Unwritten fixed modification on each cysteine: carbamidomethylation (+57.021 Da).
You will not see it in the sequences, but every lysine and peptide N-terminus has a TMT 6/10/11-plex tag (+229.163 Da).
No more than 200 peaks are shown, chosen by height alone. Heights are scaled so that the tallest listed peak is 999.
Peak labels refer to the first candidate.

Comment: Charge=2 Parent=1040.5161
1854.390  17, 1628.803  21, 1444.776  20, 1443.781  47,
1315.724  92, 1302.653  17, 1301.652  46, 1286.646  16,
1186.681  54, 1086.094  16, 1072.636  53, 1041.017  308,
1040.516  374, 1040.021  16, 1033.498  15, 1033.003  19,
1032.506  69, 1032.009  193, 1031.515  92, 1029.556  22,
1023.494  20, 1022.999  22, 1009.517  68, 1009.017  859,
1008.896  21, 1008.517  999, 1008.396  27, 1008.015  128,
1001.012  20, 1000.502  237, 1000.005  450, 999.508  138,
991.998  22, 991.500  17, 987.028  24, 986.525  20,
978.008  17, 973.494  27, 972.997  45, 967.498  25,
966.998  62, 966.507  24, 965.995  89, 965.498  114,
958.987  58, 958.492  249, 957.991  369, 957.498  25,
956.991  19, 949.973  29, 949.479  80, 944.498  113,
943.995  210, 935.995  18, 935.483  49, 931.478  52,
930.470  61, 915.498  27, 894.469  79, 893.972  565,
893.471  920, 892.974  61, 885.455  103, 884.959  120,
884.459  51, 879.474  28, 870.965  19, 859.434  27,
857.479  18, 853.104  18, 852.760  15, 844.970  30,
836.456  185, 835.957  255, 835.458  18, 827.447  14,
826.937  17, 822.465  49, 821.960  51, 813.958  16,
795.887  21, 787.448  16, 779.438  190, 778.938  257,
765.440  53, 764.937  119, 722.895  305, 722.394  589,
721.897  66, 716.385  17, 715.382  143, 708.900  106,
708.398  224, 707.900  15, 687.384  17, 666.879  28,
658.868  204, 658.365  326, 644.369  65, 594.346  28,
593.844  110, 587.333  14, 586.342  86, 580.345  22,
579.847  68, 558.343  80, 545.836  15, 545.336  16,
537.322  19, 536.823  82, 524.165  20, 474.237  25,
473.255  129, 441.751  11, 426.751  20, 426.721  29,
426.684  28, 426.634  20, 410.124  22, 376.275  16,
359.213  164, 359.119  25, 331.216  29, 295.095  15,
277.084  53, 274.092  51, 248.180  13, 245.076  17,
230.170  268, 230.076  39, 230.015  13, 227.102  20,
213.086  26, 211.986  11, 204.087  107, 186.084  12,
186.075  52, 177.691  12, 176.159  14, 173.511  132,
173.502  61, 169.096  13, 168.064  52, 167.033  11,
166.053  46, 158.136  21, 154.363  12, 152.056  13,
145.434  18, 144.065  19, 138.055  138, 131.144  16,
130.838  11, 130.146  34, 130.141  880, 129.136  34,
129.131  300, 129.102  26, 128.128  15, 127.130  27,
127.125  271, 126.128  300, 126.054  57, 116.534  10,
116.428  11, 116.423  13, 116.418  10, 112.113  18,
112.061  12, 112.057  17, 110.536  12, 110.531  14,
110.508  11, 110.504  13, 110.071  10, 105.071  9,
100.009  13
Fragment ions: {"126.128": "tag reporter", "127.125": "tag reporter", "127.130": "tag reporter", "128.128": "tag reporter", "129.131": "tag reporter", "129.136": "tag reporter", "130.141": "tag reporter", "130.146": "tag reporter", "131.144": "tag reporter", "166.053": "y1", "230.076": "internal-ND", "230.170": "whole tag", "245.076": "internal-DE", "277.084": "y2-H2O", "295.095": "y2", "331.216": "a1", "359.119": "internal-NDE", "359.213": "b1", "410.124": "y3", "473.255": "b2", "524.165": "y4", "558.343": "a3", "586.342": "b3", "593.844": "b6^2", "594.346": "b6^2 iso1", "658.365": "b7^2", "658.868": "b7^2 iso1", "687.384": "a4", "715.382": "b4", "716.385": "b4 iso1", "722.394": "b8^2", "722.895": "b8^2 iso1", "778.938": "b9^2", "779.438": "b9^2 iso1", "835.957": "b10^2", "836.456": "b10^2 iso1", "884.459": "b11-H2O^2", "884.959": "b11-NH3^2", "885.455": "b11-NH3^2 iso1", "893.471": "b11^2", "893.972": "b11^2 iso1", "894.469": "b11^2 iso2", "949.479": "b12-NH3^2", "949.973": "b12-NH3^2 iso1", "957.991": "b12^2", "958.492": "b12^2 iso1", "958.987": "b12^2 iso2", "1008.396": "y8", "1008.517": "parent-CH4SO^2", "1009.017": "parent-CH4SO^2 iso1", "1009.517": "parent-CH4SO^2 iso2", "1031.515": "parent-H2O^2", "1032.009": "parent-NH3^2", "1032.506": "parent-NH3^2 iso1", "1033.003": "parent-NH3^2 iso2", "1033.498": "parent-NH3^2 iso3", "1040.516": "parent^2", "1041.017": "parent^2 iso1", "1072.636": "b5", "1186.681": "b6", "1301.652": "y9-CH4SO", "1302.653": "y9-CH4SO iso1", "1315.724": "b7", "1443.781": "b8", "1444.776": "b8 iso1"}
Proposed peptides:
1. ENIEKNEQINDEM(ox) 99%
Modified residues: oxidation on M13; Explained intensity: 71%; Cleavages seen: 12 of 12; Precursor neutral mass: 2079.018 Da; Peptide ends: one end was not made by the enzyme; Order not shown by the fragments: none

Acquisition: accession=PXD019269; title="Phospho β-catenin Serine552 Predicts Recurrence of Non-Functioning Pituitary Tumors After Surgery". The sample analysed here came from Homo sapiens. The proteins had been digested by trypsin. The measurements used LTQ Orbitrap as the mass spectrometer and HCD for fragmentation.